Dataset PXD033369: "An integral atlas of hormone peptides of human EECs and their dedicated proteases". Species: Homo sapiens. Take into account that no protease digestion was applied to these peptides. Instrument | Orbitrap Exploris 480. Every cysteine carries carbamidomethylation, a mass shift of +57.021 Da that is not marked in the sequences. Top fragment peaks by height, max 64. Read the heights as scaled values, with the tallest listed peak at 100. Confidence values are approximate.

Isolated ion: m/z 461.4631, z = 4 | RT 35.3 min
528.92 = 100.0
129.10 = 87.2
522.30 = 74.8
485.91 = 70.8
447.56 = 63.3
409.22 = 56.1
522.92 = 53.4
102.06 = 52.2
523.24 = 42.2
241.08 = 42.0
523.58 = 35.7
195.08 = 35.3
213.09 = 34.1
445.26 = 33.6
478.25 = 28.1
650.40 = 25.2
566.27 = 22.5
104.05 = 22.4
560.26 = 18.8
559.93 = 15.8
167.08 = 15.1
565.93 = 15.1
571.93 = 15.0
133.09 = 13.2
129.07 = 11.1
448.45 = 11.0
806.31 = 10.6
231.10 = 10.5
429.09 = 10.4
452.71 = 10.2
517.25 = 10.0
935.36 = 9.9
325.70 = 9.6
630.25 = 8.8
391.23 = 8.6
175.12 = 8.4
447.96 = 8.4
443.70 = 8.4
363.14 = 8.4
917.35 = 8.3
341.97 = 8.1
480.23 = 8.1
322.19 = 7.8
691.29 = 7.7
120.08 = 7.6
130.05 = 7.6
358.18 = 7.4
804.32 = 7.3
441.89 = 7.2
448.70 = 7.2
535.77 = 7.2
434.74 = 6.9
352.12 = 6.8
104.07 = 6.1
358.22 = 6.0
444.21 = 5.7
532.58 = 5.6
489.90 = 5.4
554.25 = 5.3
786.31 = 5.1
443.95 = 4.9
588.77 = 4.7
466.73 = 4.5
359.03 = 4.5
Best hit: EEEDNRDSSMKLSFR, very strong, 99%
Molecular formula: C74H119N23O30S | Monoisotopic mass: 1841.8214 Da | Precursor error: +1.0 ppm | Taxon: Homo sapiens
Fragment assignments: 102.06: a1 | 104.05: immonium M | 120.08: immonium F | 175.12: y1 | 231.10: a2 | 241.08: b2-H2O | 322.19: y2 | 325.70: y5^2 | 391.23: y6^2 | 409.22: y3 | 434.74: y7^2 | 447.56: y11^3 | 478.25: y8^2 | 485.91: y12^3 | 522.30: y4 | 528.92: y13^3 | 535.77: y9^2 | 571.93: y14^3 | 650.40: y5